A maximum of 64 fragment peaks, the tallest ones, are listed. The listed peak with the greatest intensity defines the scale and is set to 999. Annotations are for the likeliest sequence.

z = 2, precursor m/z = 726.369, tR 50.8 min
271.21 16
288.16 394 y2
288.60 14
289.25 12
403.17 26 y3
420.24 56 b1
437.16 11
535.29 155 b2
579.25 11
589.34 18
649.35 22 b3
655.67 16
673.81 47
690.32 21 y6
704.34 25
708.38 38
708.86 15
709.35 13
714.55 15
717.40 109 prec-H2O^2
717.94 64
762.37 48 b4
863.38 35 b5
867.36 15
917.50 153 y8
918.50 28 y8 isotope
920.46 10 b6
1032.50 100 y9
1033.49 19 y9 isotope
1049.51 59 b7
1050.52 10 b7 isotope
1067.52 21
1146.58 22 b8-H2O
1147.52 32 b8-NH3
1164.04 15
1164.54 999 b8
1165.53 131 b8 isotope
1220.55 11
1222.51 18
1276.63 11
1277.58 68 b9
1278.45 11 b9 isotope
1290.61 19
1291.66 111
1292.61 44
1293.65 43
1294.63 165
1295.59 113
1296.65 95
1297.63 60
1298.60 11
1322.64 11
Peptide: (tmtpro)-DDNLTGEDIR - 0.99
Formula: C53[13C]7H99N15[15N]2O24
Monoisotopic mass: 1450.7224 Da
Explained intensity: 70%
Bond coverage: 9 of 9
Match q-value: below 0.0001
Protein: DNA gyrase subunit B (gyrB, A0ABY3WC08)
Order taken from the database: none

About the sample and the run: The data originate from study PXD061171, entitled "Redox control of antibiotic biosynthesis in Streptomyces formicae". The biological material was derived from Streptomyces formicae. Experimental condition: material: whole-cell biomass; medium: SFM agar; time: 5 days growth. Proteolysis: trypsin. Data were collected with CID fragmentation on Orbitrap Eclipse. Low-resolution MS/MS; allow 0.5 m/z on fragment masses.